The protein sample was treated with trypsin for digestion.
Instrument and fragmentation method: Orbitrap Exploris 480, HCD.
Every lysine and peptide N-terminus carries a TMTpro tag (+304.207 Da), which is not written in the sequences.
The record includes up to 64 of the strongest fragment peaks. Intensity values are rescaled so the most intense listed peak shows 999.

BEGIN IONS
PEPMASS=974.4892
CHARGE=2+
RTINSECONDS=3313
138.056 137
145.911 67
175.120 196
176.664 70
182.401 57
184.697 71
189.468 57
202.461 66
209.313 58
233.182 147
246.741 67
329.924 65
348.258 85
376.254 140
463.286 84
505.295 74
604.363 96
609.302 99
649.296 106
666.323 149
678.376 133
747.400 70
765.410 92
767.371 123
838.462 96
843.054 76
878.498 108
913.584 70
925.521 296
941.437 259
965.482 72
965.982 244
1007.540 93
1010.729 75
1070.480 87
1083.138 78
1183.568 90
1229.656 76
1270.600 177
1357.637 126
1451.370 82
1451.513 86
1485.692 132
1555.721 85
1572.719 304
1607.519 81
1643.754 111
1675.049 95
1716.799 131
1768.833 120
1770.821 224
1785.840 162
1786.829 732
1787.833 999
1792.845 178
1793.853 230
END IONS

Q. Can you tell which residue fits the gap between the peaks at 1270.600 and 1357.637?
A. The gap comes to 87.037. The residue that fits is serine (S), residue mass 87.032.

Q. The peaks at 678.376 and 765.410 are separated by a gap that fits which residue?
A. The observed gap, 87.034, agrees with the residue mass of serine (S), 87.032.

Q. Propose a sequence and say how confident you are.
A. {"ASQSSLESSTGPSYSR": "very strong"}

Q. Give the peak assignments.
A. [(175.120, "y1 +R"), (609.302, "y5"), (666.323, "y6 +G"), (767.371, "y7 +T"), (941.437, "y9 +SS"), (1070.480, "y10 +E"), (1183.568, "y11 +L"), (1270.600, "y12 +S"), (1357.637, "y13 +S"), (1485.692, "y14 +Q"), (1572.719, "y15 +S"), (376.254, "b1 +A"), (463.286, "b2 +S"), (678.376, "b4 +QS"), (765.410, "b5 +S"), (878.498, "b6 +L"), (1007.540, "b7 +E"), (649.296, "y6-NH3"), (747.400, "b5-H2O"), (348.258, "a1"), (965.482, "precursor-H2O++"), (965.982, "precursor-NH3++")]

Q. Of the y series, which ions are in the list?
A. y1, y5, y6, y7, y9, y10, y11, y12, y13, y14 and y15.

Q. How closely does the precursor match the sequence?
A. Taking 974.4826 as the calculated m/z, the error equals +6.8 ppm.

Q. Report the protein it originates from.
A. Regulating synaptic membrane exocytosis protein 2 (Rims2, Q9EQZ7), residues 1514 to 1529.